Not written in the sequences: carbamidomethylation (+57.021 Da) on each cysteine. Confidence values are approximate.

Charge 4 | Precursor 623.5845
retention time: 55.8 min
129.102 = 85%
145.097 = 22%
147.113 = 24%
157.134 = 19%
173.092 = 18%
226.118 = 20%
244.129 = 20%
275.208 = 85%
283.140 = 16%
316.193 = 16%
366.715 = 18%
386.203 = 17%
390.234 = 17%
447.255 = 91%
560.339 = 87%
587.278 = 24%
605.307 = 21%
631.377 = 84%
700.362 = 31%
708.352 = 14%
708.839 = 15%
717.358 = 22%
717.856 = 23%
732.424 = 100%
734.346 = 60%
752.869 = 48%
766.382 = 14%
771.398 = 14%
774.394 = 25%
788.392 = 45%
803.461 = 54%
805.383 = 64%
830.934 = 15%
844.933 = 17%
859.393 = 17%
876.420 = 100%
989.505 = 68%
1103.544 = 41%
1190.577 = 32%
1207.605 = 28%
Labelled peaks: 147.113 = y1 | 275.208 = y2 | 390.234 = y3 | 447.255 = y4 | 560.339 = y5 | 631.377 = y6 | 316.193 = y6++ | 732.424 = y7 | 366.715 = y7++ | 803.461 = y8 | 605.307 = b4 | 734.346 = b5 | 805.383 = b6 | 876.420 = b7 | 989.505 = b8 | 1103.544 = b9 | 1190.577 = b10 | 717.358 = b12++ | 752.869 = b13++ | 788.392 = b14++ | 844.933 = b15++ | 859.393 = b7-NH3 | 587.278 = b10-NH3++ | 708.352 = b12-H2O++ | 708.839 = b12-NH3++ | 129.102 = a1 | 145.097 = internal AT-CO | 173.092 = internal AT | 244.129 = internal KD | 386.203 = internal ALNS | 717.856 = b12++ M+1
Interpretation: [Carbamyl]-LREYEAALNSKDAALATALGDKK
Confidence: confident
Next best: none close
Modifications: carbamylation on the N-terminus
Theoretical neutral mass: 2490.3078 Da
Precursor mass error: +0.4 ppm
Cleavages seen: 18 of 22
Protein: Lamin-B1 (LMNB1, P20700)
Protein's organism: Homo sapiens
Measured neutral mass: 2490.309 Da
Residues the ladder does not order: L1-Y4, K11-D12

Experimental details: Source organism: Homo sapiens. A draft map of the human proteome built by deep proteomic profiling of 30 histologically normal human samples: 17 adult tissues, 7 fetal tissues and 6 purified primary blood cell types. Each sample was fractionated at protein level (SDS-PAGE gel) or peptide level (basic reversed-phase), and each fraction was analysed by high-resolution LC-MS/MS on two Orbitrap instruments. Protease for the digest: trypsin. Fragmentation | HCD.